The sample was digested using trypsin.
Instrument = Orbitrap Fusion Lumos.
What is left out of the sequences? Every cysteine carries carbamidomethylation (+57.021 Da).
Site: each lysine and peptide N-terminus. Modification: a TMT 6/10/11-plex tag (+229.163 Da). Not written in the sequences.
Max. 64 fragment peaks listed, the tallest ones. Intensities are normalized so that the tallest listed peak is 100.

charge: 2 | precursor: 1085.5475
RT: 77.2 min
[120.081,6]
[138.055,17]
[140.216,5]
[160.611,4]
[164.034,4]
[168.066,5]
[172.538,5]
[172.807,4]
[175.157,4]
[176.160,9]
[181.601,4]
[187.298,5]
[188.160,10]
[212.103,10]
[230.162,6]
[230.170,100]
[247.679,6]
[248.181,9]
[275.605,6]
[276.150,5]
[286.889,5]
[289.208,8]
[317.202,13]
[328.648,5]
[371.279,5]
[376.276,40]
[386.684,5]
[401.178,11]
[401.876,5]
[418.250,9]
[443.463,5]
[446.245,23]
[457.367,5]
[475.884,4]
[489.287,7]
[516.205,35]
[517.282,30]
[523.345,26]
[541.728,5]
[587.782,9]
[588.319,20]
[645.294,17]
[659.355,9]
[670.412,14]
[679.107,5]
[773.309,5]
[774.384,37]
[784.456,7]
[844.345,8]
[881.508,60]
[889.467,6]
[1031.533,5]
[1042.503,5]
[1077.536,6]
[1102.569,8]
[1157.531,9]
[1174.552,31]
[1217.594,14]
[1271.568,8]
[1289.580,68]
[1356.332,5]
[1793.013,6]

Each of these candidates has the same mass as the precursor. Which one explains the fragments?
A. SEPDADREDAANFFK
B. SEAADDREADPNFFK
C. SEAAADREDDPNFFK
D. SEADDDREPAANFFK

C, sequence SEAAADREDDPNFFK.

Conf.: secure, 99%
Annotated peaks:
m/z 376.276: y1
m/z 523.345: y2
m/z 670.412: y3
m/z 784.456: y4
m/z 881.508: y5
m/z 317.202: b1
m/z 446.245: b2
m/z 517.282: b3
m/z 588.319: b4
m/z 659.355: b5
m/z 774.384: b6
m/z 1174.552: b9
m/z 587.782: b9++
m/z 1289.580: b10
m/z 645.294: b10++
m/z 1042.503: b8-NH3
m/z 1157.531: b9-NH3
m/z 1271.568: b10-H2O
m/z 289.208: a1
m/z 418.250: a2
m/z 489.287: a3
m/z 212.103: int. PN
m/z 401.178: int. DRE
m/z 516.205: int. DRED
m/z 120.081: imm. F
m/z 230.170: whole tag